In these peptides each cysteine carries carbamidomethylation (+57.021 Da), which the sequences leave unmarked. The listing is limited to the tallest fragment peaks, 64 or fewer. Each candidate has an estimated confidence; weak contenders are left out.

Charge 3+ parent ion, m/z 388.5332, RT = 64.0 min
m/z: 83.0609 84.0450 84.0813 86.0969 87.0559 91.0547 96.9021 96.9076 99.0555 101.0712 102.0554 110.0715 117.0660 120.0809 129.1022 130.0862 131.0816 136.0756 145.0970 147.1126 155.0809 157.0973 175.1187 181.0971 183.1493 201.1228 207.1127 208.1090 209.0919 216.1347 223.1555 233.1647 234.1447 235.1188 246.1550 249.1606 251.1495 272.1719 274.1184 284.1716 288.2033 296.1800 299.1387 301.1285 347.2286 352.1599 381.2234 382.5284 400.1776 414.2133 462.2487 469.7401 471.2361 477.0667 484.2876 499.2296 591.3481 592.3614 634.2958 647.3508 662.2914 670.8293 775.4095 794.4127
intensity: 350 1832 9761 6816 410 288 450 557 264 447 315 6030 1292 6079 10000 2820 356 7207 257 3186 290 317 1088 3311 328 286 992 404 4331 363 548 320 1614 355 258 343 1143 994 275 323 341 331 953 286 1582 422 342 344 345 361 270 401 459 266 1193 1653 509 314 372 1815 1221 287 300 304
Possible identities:
1. QPGSFYHLSK	99%
PTMs: none | Calculated mass: 1162.5771 Da | Error: +0.6 ppm | Intensity explained: 80% | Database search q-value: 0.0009
What each peak is:
* 147.1126 = y1
* 234.1447 = y2
* 347.2286 = y3
* 484.2876 = y4
* 647.3508 = y5
* 794.4127 = y6
* 469.7401 = y8²⁺
* 129.1022 = y1-H2O
* 130.0862 = y1-NH3
* 216.1347 = y2-H2O
* 208.1090 = b2-H2O
* 209.0919 = b2-NH3
* 352.1599 = b4-H2O
* 499.2296 = b5-H2O
* 662.2914 = b6-H2O
* 400.1776 = b7-H2O²⁺
* 101.0712 = a1
* 382.5284 = prec-H2O³⁺
* 155.0809 = internal PG
* 201.1228 = internal LS
* 223.1555 = internal HL-CO
* 251.1495 = internal HL
* 301.1285 = internal YH
* 414.2133 = internal YHL
* 84.0450 = imm(Q-NH3)
* 84.0813 = imm(K-NH3)
* 86.0969 = imm(L/I)
* 110.0715 = imm(H)
* 120.0809 = imm(F)
* 136.0756 = imm(Y)

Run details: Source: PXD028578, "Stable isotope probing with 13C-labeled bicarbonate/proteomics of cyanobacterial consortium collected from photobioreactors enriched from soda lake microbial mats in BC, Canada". Protein digestion was performed with trypsin. Fragmentation was carried out by HCD, with Q Exactive as the instrument.